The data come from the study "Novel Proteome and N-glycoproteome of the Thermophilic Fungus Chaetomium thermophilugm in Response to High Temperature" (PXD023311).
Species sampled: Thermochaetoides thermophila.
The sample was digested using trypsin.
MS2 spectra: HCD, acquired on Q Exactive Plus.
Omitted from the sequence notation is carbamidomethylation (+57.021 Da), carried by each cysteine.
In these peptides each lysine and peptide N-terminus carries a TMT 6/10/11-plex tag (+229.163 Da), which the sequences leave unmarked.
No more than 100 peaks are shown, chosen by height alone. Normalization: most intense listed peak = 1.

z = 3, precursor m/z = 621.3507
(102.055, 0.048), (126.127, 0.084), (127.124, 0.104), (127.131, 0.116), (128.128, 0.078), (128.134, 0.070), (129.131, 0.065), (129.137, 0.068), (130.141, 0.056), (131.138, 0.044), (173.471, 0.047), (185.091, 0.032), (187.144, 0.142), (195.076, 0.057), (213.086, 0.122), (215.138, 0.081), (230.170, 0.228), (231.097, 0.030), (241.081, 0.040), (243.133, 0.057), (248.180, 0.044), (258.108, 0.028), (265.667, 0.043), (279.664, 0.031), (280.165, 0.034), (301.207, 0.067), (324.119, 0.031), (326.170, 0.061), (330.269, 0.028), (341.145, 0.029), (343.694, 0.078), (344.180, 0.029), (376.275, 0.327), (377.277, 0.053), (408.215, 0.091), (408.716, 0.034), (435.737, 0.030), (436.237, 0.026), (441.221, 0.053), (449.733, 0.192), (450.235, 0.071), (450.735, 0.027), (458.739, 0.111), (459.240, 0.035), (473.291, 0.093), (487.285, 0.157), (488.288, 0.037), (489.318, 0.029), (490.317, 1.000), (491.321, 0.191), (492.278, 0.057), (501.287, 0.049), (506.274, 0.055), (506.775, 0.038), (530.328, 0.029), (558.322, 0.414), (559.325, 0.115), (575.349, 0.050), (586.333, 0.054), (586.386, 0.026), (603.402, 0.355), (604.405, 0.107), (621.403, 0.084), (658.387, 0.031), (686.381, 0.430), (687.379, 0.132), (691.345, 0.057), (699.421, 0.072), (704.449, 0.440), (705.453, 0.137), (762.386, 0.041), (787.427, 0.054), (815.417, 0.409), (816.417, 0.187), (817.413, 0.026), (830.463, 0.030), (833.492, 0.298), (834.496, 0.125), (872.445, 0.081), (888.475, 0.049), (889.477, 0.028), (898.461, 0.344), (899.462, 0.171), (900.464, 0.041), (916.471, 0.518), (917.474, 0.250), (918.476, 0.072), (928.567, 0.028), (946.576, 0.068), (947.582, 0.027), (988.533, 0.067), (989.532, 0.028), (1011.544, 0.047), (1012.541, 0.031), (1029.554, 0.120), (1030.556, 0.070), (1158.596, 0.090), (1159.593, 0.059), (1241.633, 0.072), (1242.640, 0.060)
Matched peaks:
102.055: immonium E
126.127: reporter ion
127.124: reporter ion
127.131: reporter ion
128.128: reporter ion
128.134: reporter ion
129.131: reporter ion
129.137: reporter ion
130.141: reporter ion
131.138: reporter ion
187.144: internal-TL-CO
213.086: internal-ET-H2O
215.138: internal-TL
230.170: tag ion
231.097: internal-ET
243.133: internal-LE
258.108: internal-QE
301.207: b1
326.170: internal-ETL-H2O
344.180: internal-ETL
376.275: y1
377.277: y1 M+1
473.291: y2-NH3
487.285: b2
488.288: b2 M+1
490.317: y2
491.321: y2 M+1
530.328: a3
558.322: b3
559.325: b3 M+1
603.402: y3
604.405: y3 M+1
658.387: a4
686.381: b4
687.379: b4 M+1
704.449: y4
705.453: y4 M+1
787.427: a5
815.417: b5
816.417: b5 M+1
833.492: y5
834.496: y5 M+1
888.475: a6
889.477: a6 M+1
898.461: b6-H2O
899.462: b6-H2O M+1
900.464: b6-H2O M+2
916.471: b6
917.474: b6 M+1
918.476: b6 M+2
928.567: y6-H2O
946.576: y6
947.582: y6 M+1
1011.544: b7-H2O
1012.541: b7-H2O M+1
1029.554: b7
1030.556: b7 M+1
1158.596: b8
1159.593: b8 M+1
1241.633: b9-H2O
1242.640: b9-H2O M+1
Assignment: AWAQETLETLNK
P(correct): 0.99
Molecular formula: C78[13C]8H138N18[15N]2O25; Calculated monoisotopic mass: 1861.0351 Da; Error: -2.6 ppm; Matched intensity: 82%; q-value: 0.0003; From protein: 3-hydroxyisobutyryl-CoA hydrolase (CTHT_0061360, G0SFA5); Position in protein: 341-352; Neutral mass: 1861.030 Da; Order not fixed by the main ion series: none